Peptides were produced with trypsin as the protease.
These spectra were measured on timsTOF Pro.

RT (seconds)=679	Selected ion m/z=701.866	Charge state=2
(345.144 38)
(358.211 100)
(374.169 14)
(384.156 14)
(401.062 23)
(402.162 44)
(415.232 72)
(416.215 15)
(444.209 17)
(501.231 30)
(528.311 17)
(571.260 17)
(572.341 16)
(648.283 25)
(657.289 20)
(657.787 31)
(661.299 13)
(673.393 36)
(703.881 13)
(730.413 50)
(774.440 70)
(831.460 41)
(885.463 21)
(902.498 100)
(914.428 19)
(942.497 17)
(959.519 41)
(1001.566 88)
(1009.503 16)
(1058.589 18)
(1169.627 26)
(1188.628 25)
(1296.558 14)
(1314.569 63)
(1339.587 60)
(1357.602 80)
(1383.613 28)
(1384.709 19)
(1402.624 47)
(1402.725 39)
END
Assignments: 345.144 [int. SAE[Carbamidomethyl]] | 358.211 [y3] | 374.169 [a4] | 384.156 [b4-H2O] | 402.162 [b4] | 444.209 [int. SAE[Carbamidomethyl]V] | 501.231 [b5] | 572.341 [y5] | 673.393 [y6] | 774.440 [y7] | 885.463 [y8-NH3] | 902.498 [y8] | 914.428 [b9-H2O] | 1001.566 [y9] | 1169.627 [y10-H2O] | 1402.725 [parent]
Suggested sequence: GSAE[Carbamidomethyl]VQTTTLPNK (tentative, 60%) / [Carbamidomethyl]-GSAEVQTTTLPNK (speculative, 15%)
Too few site-determining ions to place the modification firmly.
Measured neutral mass: 1401.717 Da